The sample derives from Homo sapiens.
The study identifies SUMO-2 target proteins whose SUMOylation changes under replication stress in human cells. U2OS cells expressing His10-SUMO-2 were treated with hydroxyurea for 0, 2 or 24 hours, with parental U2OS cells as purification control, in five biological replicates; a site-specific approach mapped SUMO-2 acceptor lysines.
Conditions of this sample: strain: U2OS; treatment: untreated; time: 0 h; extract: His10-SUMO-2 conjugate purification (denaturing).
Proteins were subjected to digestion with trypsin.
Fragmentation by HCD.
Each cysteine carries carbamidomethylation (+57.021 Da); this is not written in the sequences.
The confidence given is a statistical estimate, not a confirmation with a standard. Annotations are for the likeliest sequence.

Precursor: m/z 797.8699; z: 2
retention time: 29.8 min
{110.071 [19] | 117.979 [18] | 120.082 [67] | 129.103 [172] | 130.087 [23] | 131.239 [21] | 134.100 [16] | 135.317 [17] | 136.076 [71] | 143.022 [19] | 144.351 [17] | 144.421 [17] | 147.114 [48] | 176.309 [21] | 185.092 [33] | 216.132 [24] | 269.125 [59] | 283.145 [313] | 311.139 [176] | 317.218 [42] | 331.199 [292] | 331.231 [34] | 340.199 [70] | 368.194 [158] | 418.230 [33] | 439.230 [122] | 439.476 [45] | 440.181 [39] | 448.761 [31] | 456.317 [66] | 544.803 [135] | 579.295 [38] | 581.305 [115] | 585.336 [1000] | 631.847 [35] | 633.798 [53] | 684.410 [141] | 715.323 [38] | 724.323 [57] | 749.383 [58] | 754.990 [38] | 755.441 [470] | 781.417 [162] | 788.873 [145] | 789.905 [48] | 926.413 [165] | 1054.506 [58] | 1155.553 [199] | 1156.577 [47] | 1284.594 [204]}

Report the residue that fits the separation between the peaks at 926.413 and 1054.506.
Observed difference: 128.093. Matching residue: lysine (K). Residue mass: 128.095.

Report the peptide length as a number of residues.
Residues: 13.

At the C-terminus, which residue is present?
Lysine (K)

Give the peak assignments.
y(1) +K at 147.11; y(3) +PS at 331.20; y(4) +S at 418.23; y(8) at 926.41; y(9) +K at 1054.51; y(10) +T at 1155.55; y(11) +E at 1284.59; b(2) +FY at 311.14; b(3) +E at 440.18; y(1)-H2O at 129.10; y(1)-NH3 at 130.09; y(2)-H2O at 216.13; y(11)-H2O^2 at 633.80; y(12)-H2O^2 at 715.32; a(2) at 283.15; imm. F at 120.08; imm. Y at 136.08

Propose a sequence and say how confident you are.
FYETKEESYSPSK, confident, 99%

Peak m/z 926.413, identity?
Identity of m/z 926.413: y(8) - the last 8 residues (EESYSPSK), charge 1+.

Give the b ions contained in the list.
b2 and b3.